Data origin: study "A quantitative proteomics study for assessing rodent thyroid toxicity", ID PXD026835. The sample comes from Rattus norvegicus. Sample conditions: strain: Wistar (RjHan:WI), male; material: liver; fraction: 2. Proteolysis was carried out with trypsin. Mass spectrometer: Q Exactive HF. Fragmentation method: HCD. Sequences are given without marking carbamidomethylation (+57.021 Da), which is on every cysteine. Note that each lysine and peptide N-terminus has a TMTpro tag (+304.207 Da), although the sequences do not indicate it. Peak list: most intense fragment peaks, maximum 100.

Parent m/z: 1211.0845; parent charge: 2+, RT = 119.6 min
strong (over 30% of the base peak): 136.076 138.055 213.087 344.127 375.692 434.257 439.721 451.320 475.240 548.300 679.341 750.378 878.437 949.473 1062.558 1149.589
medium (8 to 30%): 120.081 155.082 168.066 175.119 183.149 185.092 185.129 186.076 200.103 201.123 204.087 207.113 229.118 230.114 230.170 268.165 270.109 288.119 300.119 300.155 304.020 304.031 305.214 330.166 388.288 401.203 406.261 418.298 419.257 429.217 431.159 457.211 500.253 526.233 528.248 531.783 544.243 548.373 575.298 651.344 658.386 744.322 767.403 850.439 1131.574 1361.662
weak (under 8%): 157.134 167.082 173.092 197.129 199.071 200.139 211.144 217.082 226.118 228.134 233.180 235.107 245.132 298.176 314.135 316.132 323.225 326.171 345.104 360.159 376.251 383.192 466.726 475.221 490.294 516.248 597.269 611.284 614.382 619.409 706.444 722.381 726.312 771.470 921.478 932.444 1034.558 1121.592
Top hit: ENMAQALSPDMLATDLAYY
Probability correct: 99%
Other contenders: nothing close
Mods: only the fixed ones
Share of listed intensity explained: 46%
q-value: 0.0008
Measured neutral mass: 2420.154 Da
Cleavage: one end was not made by the enzyme
Annotation: Imm-Y = 136.076; internal ATD-H2O = 270.109; internal ATD = 288.119; internal LSP = 298.176; internal SPD = 300.119; internal DLA = 300.155; tag ion = 305.214; internal TDL = 330.166; internal PDM = 344.127; internal DML = 360.159; internal LATD = 401.203; a1 = 406.261; internal SPDM = 431.159; b1 = 434.257; internal PDML = 457.211; internal PDMLA = 528.248; b2 = 548.300; a3 = 651.344; b3 = 679.341; a4 = 722.381; b4 = 750.378; a5 = 850.439; b5 = 878.437; a6 = 921.478; b6-NH3 = 932.444; b6 = 949.473; a7 = 1034.558; b7 = 1062.558; a8 = 1121.592; b8-H2O = 1131.574; b8 = 1149.589; b10 = 1361.662